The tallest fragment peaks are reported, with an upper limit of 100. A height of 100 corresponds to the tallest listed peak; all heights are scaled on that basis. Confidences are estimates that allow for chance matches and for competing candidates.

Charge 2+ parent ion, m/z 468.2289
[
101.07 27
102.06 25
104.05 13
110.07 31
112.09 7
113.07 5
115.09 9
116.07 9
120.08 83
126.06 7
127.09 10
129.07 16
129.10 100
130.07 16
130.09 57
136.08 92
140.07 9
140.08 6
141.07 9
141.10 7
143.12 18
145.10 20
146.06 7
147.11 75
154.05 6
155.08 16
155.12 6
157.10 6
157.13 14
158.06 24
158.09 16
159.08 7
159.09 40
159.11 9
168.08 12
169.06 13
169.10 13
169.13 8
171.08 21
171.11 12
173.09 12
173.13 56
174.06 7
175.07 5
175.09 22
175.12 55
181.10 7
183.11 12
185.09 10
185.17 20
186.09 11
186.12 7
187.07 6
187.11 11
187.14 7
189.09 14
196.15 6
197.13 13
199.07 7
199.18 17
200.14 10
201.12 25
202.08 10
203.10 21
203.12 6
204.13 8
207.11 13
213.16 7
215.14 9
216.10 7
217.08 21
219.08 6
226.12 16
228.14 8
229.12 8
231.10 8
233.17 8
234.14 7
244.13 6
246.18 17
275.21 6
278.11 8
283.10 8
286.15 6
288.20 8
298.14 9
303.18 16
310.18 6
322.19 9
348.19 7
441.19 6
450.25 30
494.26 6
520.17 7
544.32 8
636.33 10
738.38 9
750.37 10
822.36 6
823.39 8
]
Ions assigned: y(1) (175.12); y(2) (303.18); y(3) (450.25); y(4) (636.33); y(5) (750.37); b(2) (186.09); y(2)-NH3 (286.15); b(2)-H2O (168.08); b(2)-NH3 (169.06); b(3)-NH3 (283.10); a(1) (101.07); a(2) (158.09); Imm-R-NH3 (112.09); Imm-F (120.08); Imm-W (159.09)
Shortlist:
1. QGNWFQR (prob. 0.99)
Molecular formula: C42H58N14O11
Explained intensity: 22%
Bond coverage: 5 of 6
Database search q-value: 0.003
Residues whose order the peaks leave open: Q1-G2

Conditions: Proteins were digested with trypsin. MS instrument: Q Exactive Plus | fragmentation: HCD.